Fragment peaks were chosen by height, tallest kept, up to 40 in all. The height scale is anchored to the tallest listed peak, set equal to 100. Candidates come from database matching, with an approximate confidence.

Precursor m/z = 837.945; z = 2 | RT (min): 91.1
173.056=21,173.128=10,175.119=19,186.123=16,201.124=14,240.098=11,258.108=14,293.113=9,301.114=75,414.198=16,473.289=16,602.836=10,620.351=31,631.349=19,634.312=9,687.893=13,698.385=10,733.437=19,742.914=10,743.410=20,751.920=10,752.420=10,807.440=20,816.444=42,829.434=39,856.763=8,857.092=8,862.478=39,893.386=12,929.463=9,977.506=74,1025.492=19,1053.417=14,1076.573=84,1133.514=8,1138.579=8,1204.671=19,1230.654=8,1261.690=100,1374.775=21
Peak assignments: 173.056 (b1) | 175.119 (y1) | 186.123 (int(GK)) | 301.114 (b2) | 414.198 (b3) | 602.836 (y10++) | 620.351 (y5) | 631.349 (y11++) | 687.893 (y12++) | 698.385 (b6) | 733.437 (y6) | 742.914 (y13-H2O++) | 743.410 (y13-NH3++) | 751.920 (y13++) | 752.420 (y13++ isotope) | 829.434 (prec-NH3++) | 862.478 (y7) | 977.506 (y8) | 1076.573 (y9) | 1204.671 (y10) | 1261.690 (y11) | 1374.775 (y12)
Putative peptide: (carb)-EQIGKVDEIFGQLR - very high, 99%
Elemental formula: C73H119N21O24
Share of listed intensity explained: 74%
Taxon: Homo sapiens
Precursor neutral mass: 1673.875 Da
Order not fixed by the main ion series: F10-L13

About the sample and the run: The analysed material came from Homo sapiens. Recorded for this sample: strain: NB4; material: cells; medium: RPMI-1640; method: label-free nanoLC-MS/MS, Q Exactive, Top10 HCD. Cleaved with trypsin. Fragmented using HCD.